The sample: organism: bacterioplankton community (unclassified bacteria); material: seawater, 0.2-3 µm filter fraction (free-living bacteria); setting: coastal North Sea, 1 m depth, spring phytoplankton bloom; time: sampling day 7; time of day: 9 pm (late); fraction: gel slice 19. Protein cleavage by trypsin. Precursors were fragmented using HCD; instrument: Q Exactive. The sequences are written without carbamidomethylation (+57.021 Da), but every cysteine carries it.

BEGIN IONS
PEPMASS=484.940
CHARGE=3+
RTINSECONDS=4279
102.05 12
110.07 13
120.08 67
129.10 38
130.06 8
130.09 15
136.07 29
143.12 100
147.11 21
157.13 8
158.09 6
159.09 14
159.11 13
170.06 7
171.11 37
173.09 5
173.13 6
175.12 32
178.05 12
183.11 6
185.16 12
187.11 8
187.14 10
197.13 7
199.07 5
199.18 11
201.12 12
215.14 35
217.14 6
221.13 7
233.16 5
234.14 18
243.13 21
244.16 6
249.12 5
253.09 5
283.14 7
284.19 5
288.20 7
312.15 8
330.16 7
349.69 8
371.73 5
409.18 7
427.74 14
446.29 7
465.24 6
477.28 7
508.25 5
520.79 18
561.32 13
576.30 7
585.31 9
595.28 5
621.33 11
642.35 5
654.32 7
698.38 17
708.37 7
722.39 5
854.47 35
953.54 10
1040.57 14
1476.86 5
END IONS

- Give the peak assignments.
  147.11 y1 +K
234.14 y2 +S
446.29 y4 +VL
561.32 y5 +D
698.38 y6 +H
349.69 y6++
854.47 y8 +GV
427.74 y8++
953.54 y9 +V
477.28 y9++
1040.57 y10 +S
520.79 y10++
585.31 y11++ +E
171.11 b2 +AV
284.19 b3 +L
129.10 y1-H2O
130.09 y1-NH3
215.14 y4-NH3++
576.30 y11-H2O++
143.12 a2
159.11 int SV-CO
173.13 int LS-CO
183.11 int LS-H2O
187.11 int SV
201.12 int LS
243.13 int LE
253.09 int HD
312.15 int LES-H2O
330.16 int LES
465.24 int HDVL
102.05 immonium E
110.07 immonium H

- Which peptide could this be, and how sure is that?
  AVLESVGVHDVLSK
Est. probability: 99%
Not ruled out: -

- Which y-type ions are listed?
  y1, y2, y4, y5, y6, y8, y9, y10 and y11.

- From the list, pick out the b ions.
  b2 and b3.